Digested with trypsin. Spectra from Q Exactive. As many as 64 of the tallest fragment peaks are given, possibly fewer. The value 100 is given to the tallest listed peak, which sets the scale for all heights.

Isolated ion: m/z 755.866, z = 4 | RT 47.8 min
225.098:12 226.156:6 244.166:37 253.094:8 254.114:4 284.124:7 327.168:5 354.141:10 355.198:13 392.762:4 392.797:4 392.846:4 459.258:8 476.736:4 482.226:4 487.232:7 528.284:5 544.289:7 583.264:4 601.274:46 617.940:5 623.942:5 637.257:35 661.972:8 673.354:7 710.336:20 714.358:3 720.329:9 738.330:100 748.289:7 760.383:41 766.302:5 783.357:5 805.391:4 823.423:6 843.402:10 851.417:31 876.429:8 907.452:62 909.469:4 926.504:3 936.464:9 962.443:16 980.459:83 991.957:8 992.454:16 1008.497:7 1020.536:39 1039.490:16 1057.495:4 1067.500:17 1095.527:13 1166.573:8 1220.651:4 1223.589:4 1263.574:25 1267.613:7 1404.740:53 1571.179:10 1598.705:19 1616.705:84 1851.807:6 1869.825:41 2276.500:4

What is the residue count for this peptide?
A total of 27 residues.

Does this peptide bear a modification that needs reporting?
No, none to report.

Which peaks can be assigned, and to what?
244.166  y2 +PK
673.354  y6
760.383  y7 +S
907.452  y8 +F
1020.536  y9 +L
1220.651  y11 +SI
1404.740  y13 +PS
1267.613  y23++
225.098  b2 +HS
487.232  b4 +YV
601.274  b5 +N
738.330  b6 +H
851.417  b7 +L
980.459  b8 +E
1263.574  b11 +PAD
1616.705  b14 +THD
1057.495  b19++
226.156  y2-H2O
355.198  y3-H2O
583.264  b5-H2O
962.443  b8-H2O
1598.705  b14-H2O
1869.825  b17-H2O
991.957  b18-H2O++
992.454  b18-NH3++
710.336  a6
823.423  a7
253.094  int. HD
284.124  int. PAD
354.141  int. DTH
637.257  int. PADTHD

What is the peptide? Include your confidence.
  HSYVNHLEPADTHDPSSILFSSNVEPK (confidence 99%)

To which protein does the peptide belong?
Signal peptidase I (lepB, A0A0B7GS14, Treponema phagedenis), residues 511 to 537.

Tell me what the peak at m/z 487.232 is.
The signal at m/z 487.232 corresponds to b4, namely the first 4 residues (HSYV), charge 1+.